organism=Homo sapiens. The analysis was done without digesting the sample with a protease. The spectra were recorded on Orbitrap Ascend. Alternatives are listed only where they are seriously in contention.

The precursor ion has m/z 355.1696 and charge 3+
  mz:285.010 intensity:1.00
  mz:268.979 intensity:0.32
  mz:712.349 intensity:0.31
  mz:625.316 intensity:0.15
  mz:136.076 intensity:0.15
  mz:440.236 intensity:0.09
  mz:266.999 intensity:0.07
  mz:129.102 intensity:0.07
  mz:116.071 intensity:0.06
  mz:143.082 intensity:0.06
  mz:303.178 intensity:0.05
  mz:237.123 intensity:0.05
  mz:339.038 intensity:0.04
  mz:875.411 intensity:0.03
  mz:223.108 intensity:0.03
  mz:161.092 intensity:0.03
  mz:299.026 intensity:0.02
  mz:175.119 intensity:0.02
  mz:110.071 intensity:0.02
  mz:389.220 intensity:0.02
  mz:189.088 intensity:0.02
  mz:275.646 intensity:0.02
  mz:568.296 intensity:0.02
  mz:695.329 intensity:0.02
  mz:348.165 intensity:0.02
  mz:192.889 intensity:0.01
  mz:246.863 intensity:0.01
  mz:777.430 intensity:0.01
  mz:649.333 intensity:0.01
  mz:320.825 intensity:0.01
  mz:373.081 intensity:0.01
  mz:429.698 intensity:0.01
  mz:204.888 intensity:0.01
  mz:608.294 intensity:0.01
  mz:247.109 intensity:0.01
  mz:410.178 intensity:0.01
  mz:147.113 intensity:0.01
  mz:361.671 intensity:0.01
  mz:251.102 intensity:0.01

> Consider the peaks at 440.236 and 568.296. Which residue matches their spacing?
Spacing 128.060 -> glutamine (Q), residue mass 128.059.

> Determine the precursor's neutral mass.
1062.487 Da = 3 × (m/z − 1.00728).

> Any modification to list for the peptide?
No, none.

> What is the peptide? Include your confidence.
STYSGQHQR
P(correct): 99%
Not ruled out: none in contention

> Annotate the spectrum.
imm(H) at 110.071 | imm(Y) at 136.076 | a2 at 161.092 | y1 at 175.119 | b2 at 189.088 | y2 at 303.178 | y6-NH3²⁺ at 348.165 | int. SGQH at 410.178 | y7-NH3²⁺ at 429.698 | y3 at 440.236 | y4 at 568.296 | y5-NH3 at 608.294 | y5 at 625.316 | y6-NH3 at 695.329 | y6 at 712.349 | y7 at 875.411

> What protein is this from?
Integrator complex subunit 5 (INTS5, Q6P9B9), residues 157 to 165.

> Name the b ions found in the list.
b2.

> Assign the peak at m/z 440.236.
The ion at m/z 440.236 is y3, corresponding to the last 3 residues (HQR), charge 1+.